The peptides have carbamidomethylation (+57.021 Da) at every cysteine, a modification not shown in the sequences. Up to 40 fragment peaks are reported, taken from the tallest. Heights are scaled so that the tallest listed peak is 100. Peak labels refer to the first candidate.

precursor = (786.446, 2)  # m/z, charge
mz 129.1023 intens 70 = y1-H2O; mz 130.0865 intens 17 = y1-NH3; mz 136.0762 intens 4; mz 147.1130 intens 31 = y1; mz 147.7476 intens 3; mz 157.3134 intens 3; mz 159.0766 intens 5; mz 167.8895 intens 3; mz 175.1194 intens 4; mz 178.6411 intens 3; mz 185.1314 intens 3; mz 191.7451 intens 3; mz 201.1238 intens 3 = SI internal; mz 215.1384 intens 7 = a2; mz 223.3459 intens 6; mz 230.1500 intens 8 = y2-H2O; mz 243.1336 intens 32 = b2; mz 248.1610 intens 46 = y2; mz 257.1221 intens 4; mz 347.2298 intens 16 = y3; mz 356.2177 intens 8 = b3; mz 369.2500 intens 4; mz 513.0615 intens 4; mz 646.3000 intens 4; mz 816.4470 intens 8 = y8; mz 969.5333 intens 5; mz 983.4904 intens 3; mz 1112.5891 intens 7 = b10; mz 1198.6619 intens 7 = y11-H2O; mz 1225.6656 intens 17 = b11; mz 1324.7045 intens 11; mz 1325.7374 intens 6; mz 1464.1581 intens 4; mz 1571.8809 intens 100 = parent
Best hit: LELIMRPDGSIVTK
Assignment confidence: confident, 99%
Next best: none
PTMs: none | Formula: C69H122N18O21S | Explained intensity: 82% | Cleavages seen: 7 of 13 | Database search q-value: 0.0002 | From protein: DNA-directed RNA polymerase subunit beta (rpoB, A0A060HG39)

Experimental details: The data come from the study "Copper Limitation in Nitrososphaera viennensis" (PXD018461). This sample is of Nitrososphaera viennensis EN76 origin. Conditions of this sample: strain: EN76; material: cells; treatment: copper limitation (TETA chelator); time: 13 days; extract: TRIzol protein extract. The peptides result from digestion with trypsin. Mass spectrometer: Q Exactive Plus. Where isotope peaks gave a fragment's charge, it was converted to its singly charged m/z.